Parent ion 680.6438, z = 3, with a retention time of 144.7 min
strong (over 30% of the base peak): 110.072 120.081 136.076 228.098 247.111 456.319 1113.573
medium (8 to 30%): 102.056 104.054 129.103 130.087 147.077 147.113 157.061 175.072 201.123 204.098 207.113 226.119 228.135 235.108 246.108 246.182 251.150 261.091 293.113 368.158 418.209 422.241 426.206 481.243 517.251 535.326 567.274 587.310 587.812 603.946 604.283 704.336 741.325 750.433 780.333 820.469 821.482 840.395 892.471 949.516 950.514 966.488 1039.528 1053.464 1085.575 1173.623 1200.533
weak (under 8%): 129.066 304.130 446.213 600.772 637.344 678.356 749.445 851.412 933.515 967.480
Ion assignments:
147.113,y1
567.274,y5
704.336,y6
851.412,y7
426.206,y7++
1053.464,y9
1200.533,y10
600.772,y10++
603.946,y15+++
368.158,b3
481.243,b4
741.325,b6
840.395,b7
129.103,y1-H2O
130.087,y1-NH3
102.056,Imm-E
104.054,Imm-M
110.072,Imm-H
120.081,Imm-F
604.283,y15+++ isotope
Best match: TEHLMEVFSDFHESGFK [99%]
Molecular formula: C92H130N22O29S
Monoisotopic mass: 2038.9095 Da
Precursor error: +0.0 ppm
Matched intensity: 35%
Cleavages seen: 10 of 16
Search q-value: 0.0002
Observed mass: 2038.910 Da
Order taken from the database: T1-E2, M5-E6, S9-D10, E13-F16

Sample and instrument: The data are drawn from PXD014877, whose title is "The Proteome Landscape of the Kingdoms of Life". Digestion: trypsin. MS instrument: Q Exactive | fragmentation: HCD.